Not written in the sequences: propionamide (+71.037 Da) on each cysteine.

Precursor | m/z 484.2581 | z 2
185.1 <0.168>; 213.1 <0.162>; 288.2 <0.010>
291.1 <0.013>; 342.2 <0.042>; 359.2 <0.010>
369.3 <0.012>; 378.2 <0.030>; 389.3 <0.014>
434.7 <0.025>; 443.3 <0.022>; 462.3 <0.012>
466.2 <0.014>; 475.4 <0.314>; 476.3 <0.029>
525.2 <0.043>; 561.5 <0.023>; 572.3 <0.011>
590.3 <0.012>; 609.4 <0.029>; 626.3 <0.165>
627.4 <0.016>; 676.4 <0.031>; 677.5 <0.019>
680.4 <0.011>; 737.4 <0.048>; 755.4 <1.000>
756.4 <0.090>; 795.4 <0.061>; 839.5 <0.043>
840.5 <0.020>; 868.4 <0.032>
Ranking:
* VIETFSGSK (99%)
Modifications: none; Monoisotopic mass: 966.5022 Da; Error: -0.6 ppm; Explained intensity: 86%; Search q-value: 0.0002
Marked peaks:
185.1  a2
213.1  b2
342.2  b3
434.7  y8++
443.3  b4
475.4  precursor-H2O++
525.2  y5
572.3  b5-H2O
590.3  b5
609.4  y6-NH3
626.3  y6
627.4  y6 isotope
737.4  y7-H2O
755.4  y7
756.4  y7 isotope
868.4  y8

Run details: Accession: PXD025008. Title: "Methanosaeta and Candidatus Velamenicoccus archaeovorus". The sample: run type: fraction series; organism: Methanosaeta and Candidatus Velamenicoccus archaeovorus (enrichment culture); material: cells; medium: methanogenic medium with limonene as carbon source; extract: 10 000 S pellet (10kS cells); fraction: gel slice 02. Digested with trypsin. MS/MS on LTQ Orbitrap Velos, fragmentation by CID. Fragment masses are of low resolution, good to about 0.5 m/z.